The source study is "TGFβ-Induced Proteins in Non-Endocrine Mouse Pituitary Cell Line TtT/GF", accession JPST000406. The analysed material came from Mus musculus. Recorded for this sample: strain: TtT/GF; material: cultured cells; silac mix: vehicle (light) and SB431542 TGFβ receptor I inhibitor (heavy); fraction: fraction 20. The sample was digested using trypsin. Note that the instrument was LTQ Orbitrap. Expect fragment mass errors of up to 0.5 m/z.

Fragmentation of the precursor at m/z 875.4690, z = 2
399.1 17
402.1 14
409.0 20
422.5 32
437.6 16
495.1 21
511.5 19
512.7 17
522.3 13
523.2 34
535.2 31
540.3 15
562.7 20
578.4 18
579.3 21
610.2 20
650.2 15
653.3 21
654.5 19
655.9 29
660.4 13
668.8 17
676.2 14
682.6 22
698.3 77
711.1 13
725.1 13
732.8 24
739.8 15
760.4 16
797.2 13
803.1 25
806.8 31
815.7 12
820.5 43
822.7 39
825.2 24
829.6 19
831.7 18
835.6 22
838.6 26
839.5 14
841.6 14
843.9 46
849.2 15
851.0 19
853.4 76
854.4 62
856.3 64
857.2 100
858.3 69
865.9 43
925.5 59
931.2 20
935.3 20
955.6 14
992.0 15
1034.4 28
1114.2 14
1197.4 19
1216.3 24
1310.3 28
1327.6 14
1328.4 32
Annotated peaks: 535.2 (y5), 698.3 (y6 +Y), 797.2 (y7 +V), 925.5 (y9 +AG), 655.9 (y14^2), 825.2 (b8), 1328.4 (b13), 935.3 (b10-H2O), 1034.4 (b11-H2O), 1197.4 (b12-H2O)
Peptide: YLYGTGAVAGVYLPGSR(+6.02)
Probability: 98%
Runners-up: n/a
Elemental formula: C75[13C]6H122N20O23; Precursor error: +2.4 ppm; Bonds covered: 6 of 16; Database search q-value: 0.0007; Order not shown by the fragments: Y1-Y3, G4-V8, A9-G10, P14-R17